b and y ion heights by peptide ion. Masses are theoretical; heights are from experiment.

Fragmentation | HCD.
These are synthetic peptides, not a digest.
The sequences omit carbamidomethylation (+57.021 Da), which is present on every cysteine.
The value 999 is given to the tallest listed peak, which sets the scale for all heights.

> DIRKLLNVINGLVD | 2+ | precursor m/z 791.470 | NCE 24
618.875 333 b11++
675.417 777 b12++
724.951 999 b13++
733.956 333 y13++
952.594 111 b8+
1065.678 222 b9+

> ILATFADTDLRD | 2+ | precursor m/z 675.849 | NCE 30
227.175 909 b2+
290.146 50 y2+
298.213 220 b3+
399.260 60 b4+
403.230 380 y3+
476.722 40 y8++
518.257 60 y4+
619.305 250 y5+
734.332 360 y6+
805.369 709 y7+
952.437 639 y8+
1053.485 569 y9+
1124.522 999 y10+
1237.606 80 y11+

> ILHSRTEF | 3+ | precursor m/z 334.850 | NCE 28
166.086 250 y1+
227.175 40 b2+
304.187 20 b5++
354.711 20 b6++
364.234 40 b3+
388.688 999 y6++
419.233 70 b7++
445.230 330 y7++
552.278 40 y4+
639.310 939 y5+
776.369 150 y6+

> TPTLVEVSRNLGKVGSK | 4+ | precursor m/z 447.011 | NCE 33
147.113 549 y1+
195.621 30 y4++
199.108 440 b2+
234.145 140 y2+
288.179 40 y6++
291.166 360 y3+
300.155 100 b3+
382.231 40 y11+++
390.235 310 y4+
413.239 80 b4+
425.246 30 y12+++
458.268 110 y13+++
479.793 30 y9++
495.963 50 y14+++
512.308 50 b5+
523.309 260 y10++
529.646 60 y15+++
561.997 140 y16+++
572.844 420 y11++
575.351 120 y6+
637.365 939 y12++
686.899 999 y13++
743.441 250 y14++
793.965 170 y15++
802.478 40 y8+
983.552 70 b9+